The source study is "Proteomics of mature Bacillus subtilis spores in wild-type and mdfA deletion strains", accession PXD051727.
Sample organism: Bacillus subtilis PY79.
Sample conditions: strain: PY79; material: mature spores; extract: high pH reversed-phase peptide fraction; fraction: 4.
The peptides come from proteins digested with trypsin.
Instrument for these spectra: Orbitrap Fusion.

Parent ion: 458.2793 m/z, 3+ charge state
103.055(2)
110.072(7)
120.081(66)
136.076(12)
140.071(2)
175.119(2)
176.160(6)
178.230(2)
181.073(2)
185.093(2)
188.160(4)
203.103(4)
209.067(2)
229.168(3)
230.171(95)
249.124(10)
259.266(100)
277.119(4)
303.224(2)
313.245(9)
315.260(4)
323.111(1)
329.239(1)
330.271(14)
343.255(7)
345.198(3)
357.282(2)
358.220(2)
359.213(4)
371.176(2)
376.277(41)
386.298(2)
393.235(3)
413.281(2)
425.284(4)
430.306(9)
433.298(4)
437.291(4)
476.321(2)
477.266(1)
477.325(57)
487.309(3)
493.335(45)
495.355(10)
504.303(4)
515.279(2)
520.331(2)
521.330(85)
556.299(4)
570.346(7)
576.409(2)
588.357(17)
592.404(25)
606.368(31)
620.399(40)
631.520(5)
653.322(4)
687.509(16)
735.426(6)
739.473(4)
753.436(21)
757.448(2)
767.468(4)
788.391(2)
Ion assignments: 376.277: y(1); 477.325: y(2); 606.368: y(3); 753.436: y(4); 521.330: b(2); 620.399: b(3); 767.468: b(4); 588.357: y(3)-H2O; 735.426: y(4)-H2O; 504.303: b(2)-NH3; 330.271: a(1); 493.335: a(2); 592.404: a(3); 739.473: a(4); 249.124: int(FE-CO); 277.119: int(FE); 120.081: immonium F; 136.076: immonium Y; 230.171: cleaved tag
Best hit: K[TMT6plex]YVFETK[TMT6plex]
Match confidence: leaning, 80%
Lower-ranked matches: none
Observed mass: 1371.816 Da